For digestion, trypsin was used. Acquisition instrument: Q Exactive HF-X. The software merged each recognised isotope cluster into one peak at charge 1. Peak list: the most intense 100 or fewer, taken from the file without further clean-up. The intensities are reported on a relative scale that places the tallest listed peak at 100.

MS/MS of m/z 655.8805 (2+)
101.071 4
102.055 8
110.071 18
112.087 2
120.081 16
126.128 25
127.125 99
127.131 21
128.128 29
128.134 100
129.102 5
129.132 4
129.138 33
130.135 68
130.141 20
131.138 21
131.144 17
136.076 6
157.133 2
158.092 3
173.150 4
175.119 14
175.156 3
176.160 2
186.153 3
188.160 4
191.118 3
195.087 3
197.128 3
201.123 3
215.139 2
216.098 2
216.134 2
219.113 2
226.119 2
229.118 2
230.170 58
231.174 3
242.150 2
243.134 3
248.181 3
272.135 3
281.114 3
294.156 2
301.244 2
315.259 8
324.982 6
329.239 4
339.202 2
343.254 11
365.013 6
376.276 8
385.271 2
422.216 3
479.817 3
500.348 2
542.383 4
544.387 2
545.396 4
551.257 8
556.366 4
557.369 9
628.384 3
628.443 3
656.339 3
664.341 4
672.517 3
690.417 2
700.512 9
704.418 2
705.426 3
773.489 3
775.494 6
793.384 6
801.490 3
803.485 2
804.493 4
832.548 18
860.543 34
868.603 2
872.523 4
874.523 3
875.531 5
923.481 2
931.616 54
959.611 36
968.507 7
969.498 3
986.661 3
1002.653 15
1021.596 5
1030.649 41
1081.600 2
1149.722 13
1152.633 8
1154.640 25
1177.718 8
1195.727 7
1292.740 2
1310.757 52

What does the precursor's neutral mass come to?
With 1.00728 as the proton mass, (m/z − 1.00728) × 2 = 1309.746 Da.

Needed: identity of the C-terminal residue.
D, aspartate.

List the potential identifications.
(tmt)-IK(tmt)C(cam)VAFD (90%)

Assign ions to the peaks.
m/z 120.081: immonium F
m/z 126.128: reporter ion
m/z 127.125: reporter ion
m/z 127.131: reporter ion
m/z 128.128: reporter ion
m/z 128.134: reporter ion
m/z 129.132: reporter ion
m/z 129.138: reporter ion
m/z 130.135: reporter ion
m/z 130.141: reporter ion
m/z 131.138: reporter ion
m/z 131.144: reporter ion
m/z 230.170: cleaved tag
m/z 231.174: cleaved tag isotope
m/z 281.114: y2
m/z 315.259: a1
m/z 343.254: b1
m/z 672.517: a2
m/z 700.512: b2
m/z 832.548: a3
m/z 860.543: b3
m/z 931.616: a4
m/z 959.611: b4
m/z 968.507: y6
m/z 1002.653: a5
m/z 1030.649: b5
m/z 1149.722: a6
m/z 1177.718: b6
m/z 1310.757: precursor